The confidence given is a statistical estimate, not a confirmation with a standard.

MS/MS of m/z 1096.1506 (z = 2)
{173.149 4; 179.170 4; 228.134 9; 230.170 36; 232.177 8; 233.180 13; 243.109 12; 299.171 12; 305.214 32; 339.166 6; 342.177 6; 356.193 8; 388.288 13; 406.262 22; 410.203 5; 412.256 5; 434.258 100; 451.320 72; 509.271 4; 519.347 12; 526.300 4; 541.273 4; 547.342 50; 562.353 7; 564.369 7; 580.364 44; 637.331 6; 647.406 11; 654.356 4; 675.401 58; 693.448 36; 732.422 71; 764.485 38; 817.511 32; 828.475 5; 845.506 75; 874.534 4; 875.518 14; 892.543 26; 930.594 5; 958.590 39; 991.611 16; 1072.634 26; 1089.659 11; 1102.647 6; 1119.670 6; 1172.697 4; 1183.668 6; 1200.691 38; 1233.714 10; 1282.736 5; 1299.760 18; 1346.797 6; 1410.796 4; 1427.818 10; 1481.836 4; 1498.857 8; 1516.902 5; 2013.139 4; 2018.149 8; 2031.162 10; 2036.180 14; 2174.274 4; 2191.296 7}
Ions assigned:
- y1 +K(+304.21), 451.32
- y2 +E, 580.36
- y3 +L, 693.45
- y4 +A, 764.49
- y5 +Q, 892.54
- y6 +V, 991.61
- y7 +Q, 1119.67
- y8 +N, 1233.71
- y9 +L, 1346.80
- y11 +GL, 1516.90
- b1 +(+304.21)-E, 434.26
- b2 +L, 547.34
- b3 +Q, 675.40
- b4 +G, 732.42
- b5 +L, 845.51
- b6 +L, 958.59
- b7 +N, 1072.63
- b8 +Q, 1200.69
- b9 +V, 1299.76
- b10 +Q, 1427.82
- b11 +A, 1498.86
- y2-H2O, 562.35
- y5-H2O, 874.53
- y5-NH3, 875.52
- y7-NH3, 1102.65
- b5-NH3, 828.48
- b8-NH3, 1183.67
- b9-NH3, 1282.74
- b10-NH3, 1410.80
- b11-NH3, 1481.84
- a1, 406.26
- a2, 519.35
- a3, 647.41
- a5, 817.51
- a6, 930.59
- a8, 1172.70
- parent, 2191.30
- internal LN, 228.13
- internal NQ, 243.11
- internal LQG, 299.17
- internal NQV, 342.18
- internal LNQ, 356.19
- internal LQGL, 412.26
- intact tag, 305.21
Call: (+304.21)-ELQGLLNQVQALEK(+304.21), 99%
Precursor error: -0.1 ppm; Matched intensity: 85%; Backbone bonds with an ion: 13 of 13; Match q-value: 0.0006; Protein match: Xin actin-binding repeat-containing protein 1 (XIRP1, Q702N8); Residues: 1470-1483; Protein's organism: Homo sapiens

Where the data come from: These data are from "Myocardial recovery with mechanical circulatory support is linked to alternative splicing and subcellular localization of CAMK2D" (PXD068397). Material from Homo sapiens was analysed. Protease used: trypsin. MS used: Q Exactive HF-X. Fragment peaks have been charge-reduced to 1+ wherever their charge could be determined.